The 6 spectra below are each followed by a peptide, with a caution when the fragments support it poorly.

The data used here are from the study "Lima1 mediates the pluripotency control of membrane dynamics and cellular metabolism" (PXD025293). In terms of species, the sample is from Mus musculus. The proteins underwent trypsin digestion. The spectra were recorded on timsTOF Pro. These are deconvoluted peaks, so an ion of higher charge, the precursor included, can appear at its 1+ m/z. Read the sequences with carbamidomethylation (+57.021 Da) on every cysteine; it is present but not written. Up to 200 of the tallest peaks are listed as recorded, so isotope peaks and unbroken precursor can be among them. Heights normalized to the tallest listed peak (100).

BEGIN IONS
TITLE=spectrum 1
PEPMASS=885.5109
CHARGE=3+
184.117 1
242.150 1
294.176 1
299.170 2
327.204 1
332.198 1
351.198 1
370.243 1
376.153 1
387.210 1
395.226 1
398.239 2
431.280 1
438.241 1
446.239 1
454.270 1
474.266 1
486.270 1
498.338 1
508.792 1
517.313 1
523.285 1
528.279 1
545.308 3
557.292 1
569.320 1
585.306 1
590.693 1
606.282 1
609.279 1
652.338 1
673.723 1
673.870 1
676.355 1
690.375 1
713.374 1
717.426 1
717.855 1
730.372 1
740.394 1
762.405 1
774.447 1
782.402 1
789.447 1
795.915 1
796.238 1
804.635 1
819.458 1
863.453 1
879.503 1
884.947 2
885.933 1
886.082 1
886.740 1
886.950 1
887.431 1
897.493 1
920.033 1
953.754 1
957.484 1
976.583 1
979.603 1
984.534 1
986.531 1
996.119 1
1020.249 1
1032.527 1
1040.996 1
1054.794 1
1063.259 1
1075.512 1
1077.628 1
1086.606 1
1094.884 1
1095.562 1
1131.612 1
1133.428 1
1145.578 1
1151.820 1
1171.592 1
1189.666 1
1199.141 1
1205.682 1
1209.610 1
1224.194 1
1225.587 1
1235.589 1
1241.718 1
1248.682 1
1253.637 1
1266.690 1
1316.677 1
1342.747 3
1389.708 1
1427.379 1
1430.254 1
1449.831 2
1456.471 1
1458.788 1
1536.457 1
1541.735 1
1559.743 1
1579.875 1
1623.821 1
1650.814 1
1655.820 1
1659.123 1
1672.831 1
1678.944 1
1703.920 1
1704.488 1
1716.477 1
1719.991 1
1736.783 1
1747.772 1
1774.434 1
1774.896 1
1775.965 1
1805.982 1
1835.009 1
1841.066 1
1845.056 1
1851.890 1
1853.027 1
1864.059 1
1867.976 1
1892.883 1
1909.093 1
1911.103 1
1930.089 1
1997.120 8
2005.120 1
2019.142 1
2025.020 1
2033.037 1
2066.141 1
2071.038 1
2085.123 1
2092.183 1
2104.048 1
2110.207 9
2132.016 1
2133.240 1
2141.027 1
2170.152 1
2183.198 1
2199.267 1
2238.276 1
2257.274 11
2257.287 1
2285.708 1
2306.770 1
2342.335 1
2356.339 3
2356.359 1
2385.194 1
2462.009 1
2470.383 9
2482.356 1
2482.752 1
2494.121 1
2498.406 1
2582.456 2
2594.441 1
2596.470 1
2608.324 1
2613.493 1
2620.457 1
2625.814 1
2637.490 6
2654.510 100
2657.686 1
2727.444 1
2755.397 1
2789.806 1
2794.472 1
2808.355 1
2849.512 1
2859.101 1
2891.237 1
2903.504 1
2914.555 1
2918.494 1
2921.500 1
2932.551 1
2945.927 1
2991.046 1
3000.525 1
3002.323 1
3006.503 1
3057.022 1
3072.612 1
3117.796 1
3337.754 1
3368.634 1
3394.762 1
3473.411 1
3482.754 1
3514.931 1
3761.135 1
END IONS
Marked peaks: 299.17 = b3, 327.20 = int INV, 370.24 = a4, 395.23 = y3, 398.24 = b4, 474.27 = int INVF, 517.31 = a5, 523.29 = y4, 528.28 = b5-NH3, 545.31 = b5, 789.45 = b14++, 879.50 = prec-H2O+++, 920.03 = y15++, 976.58 = y8, 1077.63 = y9, 1086.61 = b10, 1205.68 = y10, 1342.75 = y11, 1449.83 = b13, 1678.94 = b15, 1775.97 = b16-NH3, 1997.12 = y17, 2019.14 = b18, 2092.18 = y18-H2O, 2110.21 = y18, 2257.27 = y19, 2356.36 = y20, 2470.38 = y21, 2654.51 = prec
Likeliest peptide: AINVFISANRLIHQTNLILQTFK
Estimated probability: 0.90
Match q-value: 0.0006
Stretches of unproven order: A1-I2, S7-A8, N9-R10, N16-I18, T21-K23

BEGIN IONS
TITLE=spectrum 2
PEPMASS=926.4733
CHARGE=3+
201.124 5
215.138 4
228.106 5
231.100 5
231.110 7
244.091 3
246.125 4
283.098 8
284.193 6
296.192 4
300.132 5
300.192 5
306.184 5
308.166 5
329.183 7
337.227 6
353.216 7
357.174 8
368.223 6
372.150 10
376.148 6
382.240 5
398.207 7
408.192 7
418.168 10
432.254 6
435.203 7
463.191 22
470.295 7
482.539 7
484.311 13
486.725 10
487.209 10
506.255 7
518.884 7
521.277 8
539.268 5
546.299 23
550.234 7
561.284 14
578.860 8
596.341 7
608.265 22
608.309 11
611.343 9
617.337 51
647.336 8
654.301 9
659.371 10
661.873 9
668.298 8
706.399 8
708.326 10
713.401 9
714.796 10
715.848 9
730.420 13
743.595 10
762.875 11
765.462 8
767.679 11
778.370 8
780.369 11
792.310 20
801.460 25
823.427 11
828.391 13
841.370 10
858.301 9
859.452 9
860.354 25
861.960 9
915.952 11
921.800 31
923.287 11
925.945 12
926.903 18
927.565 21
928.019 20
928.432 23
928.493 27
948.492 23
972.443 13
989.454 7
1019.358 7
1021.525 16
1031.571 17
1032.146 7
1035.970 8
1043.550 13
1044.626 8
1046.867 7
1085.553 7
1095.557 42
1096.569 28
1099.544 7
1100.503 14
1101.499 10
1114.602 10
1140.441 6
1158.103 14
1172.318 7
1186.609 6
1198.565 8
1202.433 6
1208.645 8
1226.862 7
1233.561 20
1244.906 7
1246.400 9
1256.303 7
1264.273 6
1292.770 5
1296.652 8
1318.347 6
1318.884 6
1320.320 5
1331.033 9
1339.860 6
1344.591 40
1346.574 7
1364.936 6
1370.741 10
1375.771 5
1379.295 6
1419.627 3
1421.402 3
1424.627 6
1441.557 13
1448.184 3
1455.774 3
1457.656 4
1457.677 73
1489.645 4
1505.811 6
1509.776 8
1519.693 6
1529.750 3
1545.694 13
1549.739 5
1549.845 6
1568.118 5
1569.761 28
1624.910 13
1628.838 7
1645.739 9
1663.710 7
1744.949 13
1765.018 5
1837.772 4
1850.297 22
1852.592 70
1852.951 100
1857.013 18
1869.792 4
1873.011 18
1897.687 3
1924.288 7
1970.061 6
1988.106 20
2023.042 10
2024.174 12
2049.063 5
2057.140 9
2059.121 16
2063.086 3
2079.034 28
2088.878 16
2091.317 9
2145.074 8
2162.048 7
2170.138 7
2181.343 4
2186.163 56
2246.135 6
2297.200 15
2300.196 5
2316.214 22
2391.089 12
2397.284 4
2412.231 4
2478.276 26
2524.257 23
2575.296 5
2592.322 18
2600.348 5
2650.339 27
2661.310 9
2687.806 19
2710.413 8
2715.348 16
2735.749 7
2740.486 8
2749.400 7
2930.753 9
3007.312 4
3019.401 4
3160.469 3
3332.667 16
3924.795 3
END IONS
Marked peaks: 432.25 = y4, 486.73 = b9++, 546.30 = y5, 608.27 = b11++, 617.34 = y6, 713.40 = y7-NH3, 730.42 = y7, 801.46 = y8, 948.49 = y9, 972.44 = b9, 1095.56 = y10, 1096.57 = y10 isotope, 1100.50 = b10, 1101.50 = b10 isotope, 1208.65 = y11, 1569.76 = b14
Likeliest peptide: HGGTVDEYLQDQLIIFM[+15.9949]ALANGISR
Estimated probability: 0.90
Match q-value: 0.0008
Stretches of unproven order: H1-L9, Q12-I14, G22-R25

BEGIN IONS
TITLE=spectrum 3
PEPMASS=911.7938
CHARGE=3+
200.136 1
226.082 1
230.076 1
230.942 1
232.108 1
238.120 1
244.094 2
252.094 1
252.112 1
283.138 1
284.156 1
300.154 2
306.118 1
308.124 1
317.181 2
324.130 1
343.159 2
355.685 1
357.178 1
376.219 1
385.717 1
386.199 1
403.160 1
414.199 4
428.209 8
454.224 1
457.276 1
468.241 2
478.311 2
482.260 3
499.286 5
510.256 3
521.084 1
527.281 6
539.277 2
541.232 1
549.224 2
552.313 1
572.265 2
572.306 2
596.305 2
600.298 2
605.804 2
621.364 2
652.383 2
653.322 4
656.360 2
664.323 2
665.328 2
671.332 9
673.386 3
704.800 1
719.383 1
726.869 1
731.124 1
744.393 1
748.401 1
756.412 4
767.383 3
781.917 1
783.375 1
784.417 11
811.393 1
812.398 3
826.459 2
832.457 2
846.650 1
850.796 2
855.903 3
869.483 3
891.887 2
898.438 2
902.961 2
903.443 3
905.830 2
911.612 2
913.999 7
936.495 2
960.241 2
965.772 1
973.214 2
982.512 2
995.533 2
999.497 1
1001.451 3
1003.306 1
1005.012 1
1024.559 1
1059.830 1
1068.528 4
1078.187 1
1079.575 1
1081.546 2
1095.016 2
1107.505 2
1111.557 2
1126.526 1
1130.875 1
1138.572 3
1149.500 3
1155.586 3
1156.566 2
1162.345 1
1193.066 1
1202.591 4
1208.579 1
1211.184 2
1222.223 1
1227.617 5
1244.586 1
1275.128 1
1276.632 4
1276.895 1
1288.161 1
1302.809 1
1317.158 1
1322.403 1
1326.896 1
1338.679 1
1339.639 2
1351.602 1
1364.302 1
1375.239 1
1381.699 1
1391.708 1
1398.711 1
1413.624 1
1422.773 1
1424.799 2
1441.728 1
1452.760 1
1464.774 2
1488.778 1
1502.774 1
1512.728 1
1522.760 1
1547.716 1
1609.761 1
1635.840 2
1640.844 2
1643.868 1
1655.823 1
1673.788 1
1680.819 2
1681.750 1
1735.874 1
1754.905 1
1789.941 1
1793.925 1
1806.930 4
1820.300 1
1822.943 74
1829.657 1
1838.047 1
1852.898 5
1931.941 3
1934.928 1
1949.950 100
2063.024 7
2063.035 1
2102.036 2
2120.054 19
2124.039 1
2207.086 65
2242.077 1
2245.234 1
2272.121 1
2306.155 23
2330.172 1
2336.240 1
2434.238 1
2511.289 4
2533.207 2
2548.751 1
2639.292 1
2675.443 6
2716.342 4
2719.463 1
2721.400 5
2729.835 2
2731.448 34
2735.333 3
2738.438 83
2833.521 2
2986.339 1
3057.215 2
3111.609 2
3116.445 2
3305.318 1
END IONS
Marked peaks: 244.09 = int DQ, 300.15 = b3, 343.16 = int DQV, 357.18 = int LDQ, 428.21 = b4, 454.22 = y8-NH3++, 499.29 = a5, 510.26 = b5-NH3, 527.28 = b5, 596.31 = b6-H2O, 653.32 = b7-H2O, 664.32 = y6, 671.33 = b7, 784.42 = b8, 898.44 = y16++, 1068.53 = y10, 1275.13 = y24++, 1276.63 = y12, 1522.76 = y14, 1635.84 = y15, 1852.90 = y17, 1931.94 = y18-H2O, 1949.95 = y18, 2063.04 = y19, 2102.04 = y20-H2O, 2120.05 = y20, 2207.09 = y21, 2306.16 = y22
Likeliest peptide: ALDQVSGIPGCIFVHASGFIGGHHTR
Estimated probability: 0.99
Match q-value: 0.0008
Stretches of unproven order: A1-L2, F13-V14, H15-A16, S17-I20, G21-R26

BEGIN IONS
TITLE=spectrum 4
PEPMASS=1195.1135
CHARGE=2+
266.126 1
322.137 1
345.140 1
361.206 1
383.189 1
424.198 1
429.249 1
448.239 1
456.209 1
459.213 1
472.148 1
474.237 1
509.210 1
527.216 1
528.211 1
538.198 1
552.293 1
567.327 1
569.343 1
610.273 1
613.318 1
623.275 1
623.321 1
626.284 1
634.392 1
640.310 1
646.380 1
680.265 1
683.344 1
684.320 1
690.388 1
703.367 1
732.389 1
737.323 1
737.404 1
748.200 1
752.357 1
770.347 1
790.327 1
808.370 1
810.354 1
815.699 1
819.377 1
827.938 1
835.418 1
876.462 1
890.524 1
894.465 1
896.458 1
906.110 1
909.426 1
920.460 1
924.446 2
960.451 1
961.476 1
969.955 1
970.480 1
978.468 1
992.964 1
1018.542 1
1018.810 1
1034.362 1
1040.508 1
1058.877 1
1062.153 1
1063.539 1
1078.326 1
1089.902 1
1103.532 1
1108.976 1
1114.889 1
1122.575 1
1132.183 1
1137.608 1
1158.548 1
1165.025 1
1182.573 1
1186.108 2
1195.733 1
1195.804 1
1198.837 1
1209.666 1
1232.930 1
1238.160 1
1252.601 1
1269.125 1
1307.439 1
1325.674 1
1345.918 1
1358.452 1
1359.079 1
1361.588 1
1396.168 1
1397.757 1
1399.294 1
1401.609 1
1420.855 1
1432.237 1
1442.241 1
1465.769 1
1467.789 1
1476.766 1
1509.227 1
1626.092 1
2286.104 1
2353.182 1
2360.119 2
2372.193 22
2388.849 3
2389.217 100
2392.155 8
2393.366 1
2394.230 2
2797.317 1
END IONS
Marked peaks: 266.13 = b2, 361.21 = y3, 448.24 = y4, 509.21 = b5-H2O, 527.22 = b5, 623.28 = b6-NH3, 640.31 = b6, 646.38 = y6, 737.32 = b7-NH3, 808.37 = b8-NH3, 896.46 = a9, 924.45 = b9, 978.47 = b10-NH3, 1122.58 = y22-NH3++, 1137.61 = y11, 1186.11 = prec-H2O++, 1252.60 = b12, 1465.77 = y14, 2389.22 = prec
Likeliest peptide: QHSSSINAVAWAPSGLHVVSVDK
Estimated probability: 0.60

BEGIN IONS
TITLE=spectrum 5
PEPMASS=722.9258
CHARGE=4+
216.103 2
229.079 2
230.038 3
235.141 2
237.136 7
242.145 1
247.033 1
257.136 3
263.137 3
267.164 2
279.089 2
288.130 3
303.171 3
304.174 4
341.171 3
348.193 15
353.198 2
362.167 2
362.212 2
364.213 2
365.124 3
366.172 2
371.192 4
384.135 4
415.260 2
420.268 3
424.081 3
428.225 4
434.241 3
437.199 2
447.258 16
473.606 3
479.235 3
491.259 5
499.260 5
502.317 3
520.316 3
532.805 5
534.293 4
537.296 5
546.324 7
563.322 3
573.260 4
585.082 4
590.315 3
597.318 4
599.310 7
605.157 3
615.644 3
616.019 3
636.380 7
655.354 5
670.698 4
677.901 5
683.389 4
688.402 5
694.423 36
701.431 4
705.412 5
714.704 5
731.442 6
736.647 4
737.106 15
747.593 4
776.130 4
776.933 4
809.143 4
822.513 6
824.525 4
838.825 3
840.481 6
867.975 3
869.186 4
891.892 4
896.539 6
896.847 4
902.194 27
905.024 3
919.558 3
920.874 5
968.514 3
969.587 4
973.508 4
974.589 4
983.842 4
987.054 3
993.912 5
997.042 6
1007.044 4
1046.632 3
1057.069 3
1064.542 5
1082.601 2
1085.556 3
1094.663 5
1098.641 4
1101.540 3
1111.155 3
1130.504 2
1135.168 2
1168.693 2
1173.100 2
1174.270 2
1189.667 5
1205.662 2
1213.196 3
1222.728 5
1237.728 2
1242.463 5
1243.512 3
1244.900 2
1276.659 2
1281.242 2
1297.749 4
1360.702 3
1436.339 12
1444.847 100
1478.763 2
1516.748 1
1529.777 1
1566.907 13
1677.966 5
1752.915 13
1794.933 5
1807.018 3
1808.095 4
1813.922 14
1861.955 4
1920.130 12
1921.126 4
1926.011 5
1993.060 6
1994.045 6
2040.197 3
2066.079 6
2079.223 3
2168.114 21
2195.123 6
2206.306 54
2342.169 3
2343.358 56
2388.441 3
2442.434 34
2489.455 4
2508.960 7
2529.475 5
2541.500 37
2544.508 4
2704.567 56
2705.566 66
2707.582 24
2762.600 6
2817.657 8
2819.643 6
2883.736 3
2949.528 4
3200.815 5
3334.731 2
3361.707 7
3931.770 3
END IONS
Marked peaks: 237.14 = int VH, 263.14 = int YV, 348.19 = b3, 353.20 = y3-H2O, 447.26 = b4, 546.32 = b5, 683.39 = b6, 688.40 = b13-H2O++, 694.42 = y6, 822.51 = y7, 869.19 = b23+++, 902.19 = y23+++, 968.51 = b9, 969.59 = y8, 1046.63 = y18-NH3++, 1094.66 = y19-H2O++, 1213.20 = y21-NH3++, 1444.85 = prec++, 1566.91 = y13, 1677.97 = y14-NH3, 1807.02 = b16, 1808.10 = y15, 1920.13 = b17, 1921.13 = b17 isotope, 2206.31 = y19, 2343.36 = y20, 2442.43 = y21, 2541.50 = y22, 2704.57 = y23, 2705.57 = y23 isotope, 2817.66 = y24
Likeliest peptide: ALYVVHPTSLIKALWNIFKPLISHK
Estimated probability: 0.99
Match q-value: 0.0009
Stretches of unproven order: P7-S9, I11-K12, A13-N16, P20-S23, H24-K25

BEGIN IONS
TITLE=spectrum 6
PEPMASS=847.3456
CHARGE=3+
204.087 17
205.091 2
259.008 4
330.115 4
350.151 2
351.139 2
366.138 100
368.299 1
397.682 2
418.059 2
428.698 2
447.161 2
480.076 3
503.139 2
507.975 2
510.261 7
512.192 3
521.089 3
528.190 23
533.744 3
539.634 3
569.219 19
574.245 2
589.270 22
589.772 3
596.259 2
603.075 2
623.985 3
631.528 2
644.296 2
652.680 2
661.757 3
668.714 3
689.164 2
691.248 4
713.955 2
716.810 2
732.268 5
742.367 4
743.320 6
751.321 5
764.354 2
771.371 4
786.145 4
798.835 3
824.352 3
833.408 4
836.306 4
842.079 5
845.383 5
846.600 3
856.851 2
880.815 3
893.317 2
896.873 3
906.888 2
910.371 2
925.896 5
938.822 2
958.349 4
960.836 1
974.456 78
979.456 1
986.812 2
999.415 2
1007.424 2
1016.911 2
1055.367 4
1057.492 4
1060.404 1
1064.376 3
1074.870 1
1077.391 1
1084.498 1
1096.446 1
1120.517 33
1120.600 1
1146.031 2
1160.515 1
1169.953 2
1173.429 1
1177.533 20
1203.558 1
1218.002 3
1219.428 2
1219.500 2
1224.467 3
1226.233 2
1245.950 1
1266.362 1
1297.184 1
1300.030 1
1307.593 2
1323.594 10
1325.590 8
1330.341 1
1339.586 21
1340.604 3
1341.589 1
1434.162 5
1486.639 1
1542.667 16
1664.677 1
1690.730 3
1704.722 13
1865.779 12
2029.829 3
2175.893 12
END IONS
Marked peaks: 574.25 = b4, 596.26 = y4-H2O, 824.35 = y13++, 836.31 = b6, 893.32 = b7, 1704.72 = y14
Likeliest peptide: WVCQDM[+15.9949]GLGDSQDFRDYM[+15.9949]ER
Estimated probability: 0.60